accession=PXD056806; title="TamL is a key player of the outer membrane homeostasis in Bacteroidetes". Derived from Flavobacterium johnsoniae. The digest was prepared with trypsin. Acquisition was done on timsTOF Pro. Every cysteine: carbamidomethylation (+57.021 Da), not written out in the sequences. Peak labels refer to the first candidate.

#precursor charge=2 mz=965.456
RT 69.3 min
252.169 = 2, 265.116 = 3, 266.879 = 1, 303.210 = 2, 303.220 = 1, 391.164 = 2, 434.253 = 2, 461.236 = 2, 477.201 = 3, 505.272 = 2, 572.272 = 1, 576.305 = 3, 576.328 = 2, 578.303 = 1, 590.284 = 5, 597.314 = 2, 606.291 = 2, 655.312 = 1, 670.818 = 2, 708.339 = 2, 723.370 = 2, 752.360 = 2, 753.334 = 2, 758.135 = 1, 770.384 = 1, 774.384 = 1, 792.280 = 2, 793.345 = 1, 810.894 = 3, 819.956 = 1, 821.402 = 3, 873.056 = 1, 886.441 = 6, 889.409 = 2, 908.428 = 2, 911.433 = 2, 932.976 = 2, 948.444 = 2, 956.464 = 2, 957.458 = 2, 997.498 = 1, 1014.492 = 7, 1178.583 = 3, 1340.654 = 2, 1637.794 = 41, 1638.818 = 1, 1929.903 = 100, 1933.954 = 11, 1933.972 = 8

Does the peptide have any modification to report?
No, there is none to report.

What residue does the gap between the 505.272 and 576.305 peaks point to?
The separation is 71.033, consistent with alanine (A) at residue mass 71.037.

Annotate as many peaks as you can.
303.210 (y2 +KR); 505.272 (y4 +SD); 576.305 (y5 +A); 723.370 (y6 +F); 886.441 (y7 +Y); 1014.492 (y8 +Q); 670.818 (y10++ +YY); 1637.794 (y13 +PSI); 477.201 (b4); 590.284 (b5 +I); 753.334 (b6 +Y); 810.894 (y13-NH3++); 572.272 (b5-H2O); 265.116 (a2); 956.464 (prec-H2O++); 1929.903 (prec); 461.236 (int(PSIY)); 752.360 (int(PSIYYQ))

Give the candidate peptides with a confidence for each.
  YEPSIYYQYFASDKR (prob. 99%)

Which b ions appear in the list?
b4, b5 and b6.

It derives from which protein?
Type IX secretion system membrane protein, PorP/SprF family (SAMN05444388_108157, A0A1M5RI41), residues 244 to 258.

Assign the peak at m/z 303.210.
The annotation at m/z 303.210 is y2, which stands for the last 2 residues (KR), charge 1+.

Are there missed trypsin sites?
Missed cleavages: 1; C-terminal to K14.